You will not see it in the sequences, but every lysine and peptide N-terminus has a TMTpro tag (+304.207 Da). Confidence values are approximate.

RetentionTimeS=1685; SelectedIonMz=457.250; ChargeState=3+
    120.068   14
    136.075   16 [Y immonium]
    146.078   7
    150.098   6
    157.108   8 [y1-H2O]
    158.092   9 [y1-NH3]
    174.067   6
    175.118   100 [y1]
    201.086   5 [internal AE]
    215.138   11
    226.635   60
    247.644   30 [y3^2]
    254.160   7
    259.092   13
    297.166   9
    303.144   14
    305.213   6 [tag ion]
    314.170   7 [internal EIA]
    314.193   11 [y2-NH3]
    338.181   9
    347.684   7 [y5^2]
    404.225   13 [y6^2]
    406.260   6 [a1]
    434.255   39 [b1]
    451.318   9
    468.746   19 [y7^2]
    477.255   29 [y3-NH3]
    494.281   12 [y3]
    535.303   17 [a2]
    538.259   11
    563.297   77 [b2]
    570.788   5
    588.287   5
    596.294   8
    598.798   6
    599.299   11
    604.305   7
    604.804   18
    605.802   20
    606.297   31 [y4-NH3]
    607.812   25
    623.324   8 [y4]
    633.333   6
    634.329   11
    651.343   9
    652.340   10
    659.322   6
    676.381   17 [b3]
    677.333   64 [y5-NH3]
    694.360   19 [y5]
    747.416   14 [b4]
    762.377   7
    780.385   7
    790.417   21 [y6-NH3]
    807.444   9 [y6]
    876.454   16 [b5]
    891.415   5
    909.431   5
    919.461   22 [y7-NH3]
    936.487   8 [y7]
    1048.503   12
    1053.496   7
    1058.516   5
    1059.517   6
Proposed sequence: EEIAEYRR
Confidence: 99%
Explained intensity: 63%
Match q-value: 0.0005
Source protein: Neurofilament medium polypeptide (Nefm, P08553)
Position in protein: 313-320
Protein's organism: Mus musculus
Precursor neutral mass: 1368.728 Da
Residues whose order the peaks leave open: Y6-R7

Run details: Source species: Mus musculus. Conditions of this sample: run type: fraction series; material: soleus muscle; fraction: 30. The protein sample was treated with trypsin for digestion. Spectra were acquired by HCD fragmentation; the instrument was Orbitrap Exploris 480.